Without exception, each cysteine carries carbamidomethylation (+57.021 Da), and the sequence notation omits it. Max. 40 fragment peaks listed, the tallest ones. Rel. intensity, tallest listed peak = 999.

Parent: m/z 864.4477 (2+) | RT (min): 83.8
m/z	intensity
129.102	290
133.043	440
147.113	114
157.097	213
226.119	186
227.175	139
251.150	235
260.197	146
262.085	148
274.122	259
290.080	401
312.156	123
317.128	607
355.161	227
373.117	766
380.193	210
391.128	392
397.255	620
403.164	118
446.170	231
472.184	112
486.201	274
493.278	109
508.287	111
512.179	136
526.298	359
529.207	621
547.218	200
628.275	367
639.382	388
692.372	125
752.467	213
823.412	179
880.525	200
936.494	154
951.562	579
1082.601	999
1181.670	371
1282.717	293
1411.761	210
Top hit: (+43.01)-LCETVMAQILEHLK
Estimated confidence: 99%
Modified residues: carbamylation on the N-terminus
Monoisotopic mass: 1726.8746 Da
Error: +3.6 ppm
Share of listed intensity explained: 84%
Residues whose order the peaks leave open: none
Labelled peaks: a1 129.102, imm(C(cam)) 133.043, y1 147.113, b1 157.097, internal IL 227.175, internal HL 251.150, y2 260.197, internal CE-CO 262.085, internal CE 290.080, b2 317.128, internal CET-H2O 373.117, internal LEH 380.193, internal CET 391.128, y3 397.255, b3 446.170, internal ILEH 493.278, y4-H2O 508.287, y4 526.298, b4-H2O 529.207, b4 547.218, b5-H2O 628.275, y5 639.382, y6 752.467, y7 880.525, y8 951.562, y9 1082.601, y10 1181.670, y11 1282.717, y12 1411.761

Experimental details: The material is from Homo sapiens. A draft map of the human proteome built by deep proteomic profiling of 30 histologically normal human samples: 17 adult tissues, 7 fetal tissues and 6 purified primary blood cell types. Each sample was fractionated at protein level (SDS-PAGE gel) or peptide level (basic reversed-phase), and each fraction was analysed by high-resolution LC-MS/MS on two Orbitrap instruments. Sample conditions: clinical group: histologically normal; time: adult; material: monocytes; extract: basic reversed-phase peptide fractionation; method: basic reversed-phase fractionation, LTQ Orbitrap Elite; fraction: 05. Enzyme: trypsin. Fragmentation = HCD.